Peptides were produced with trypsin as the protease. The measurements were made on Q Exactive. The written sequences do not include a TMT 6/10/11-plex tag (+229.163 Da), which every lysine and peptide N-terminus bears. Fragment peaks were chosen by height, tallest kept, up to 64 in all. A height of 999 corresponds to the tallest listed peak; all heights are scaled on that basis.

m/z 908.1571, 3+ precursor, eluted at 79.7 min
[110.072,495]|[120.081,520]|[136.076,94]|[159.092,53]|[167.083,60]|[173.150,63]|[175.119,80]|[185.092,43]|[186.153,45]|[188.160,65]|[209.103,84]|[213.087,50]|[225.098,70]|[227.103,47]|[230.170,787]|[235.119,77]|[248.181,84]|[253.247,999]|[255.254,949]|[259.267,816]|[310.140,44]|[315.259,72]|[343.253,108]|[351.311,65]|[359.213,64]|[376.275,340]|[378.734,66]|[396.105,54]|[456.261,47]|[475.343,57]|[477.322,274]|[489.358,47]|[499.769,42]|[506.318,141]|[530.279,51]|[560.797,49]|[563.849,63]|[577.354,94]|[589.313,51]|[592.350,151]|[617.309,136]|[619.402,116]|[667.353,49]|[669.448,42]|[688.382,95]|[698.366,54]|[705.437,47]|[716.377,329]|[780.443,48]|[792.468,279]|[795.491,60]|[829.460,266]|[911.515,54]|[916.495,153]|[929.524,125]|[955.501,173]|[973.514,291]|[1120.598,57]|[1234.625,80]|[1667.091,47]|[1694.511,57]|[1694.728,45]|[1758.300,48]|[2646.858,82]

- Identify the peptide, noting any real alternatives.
  EGNSVLSGFNVEFLAHSLN(deam)TK, probability 0.99

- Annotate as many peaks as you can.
  110.072	immonium H
120.081	immonium F
230.170	whole tag
359.213	b1
376.275	y1
456.261	y6-18^2
477.322	y2
530.279	b3
589.313	a4
592.350	y3
617.309	b4
688.382	a5
698.366	b5-18
705.437	y4
716.377	b5
792.468	y5
829.460	b6
911.515	y6-18
916.495	b7
929.524	y6
955.501	b8-18
973.514	b8
1234.625	b10

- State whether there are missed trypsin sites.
  Missed cleavages: none.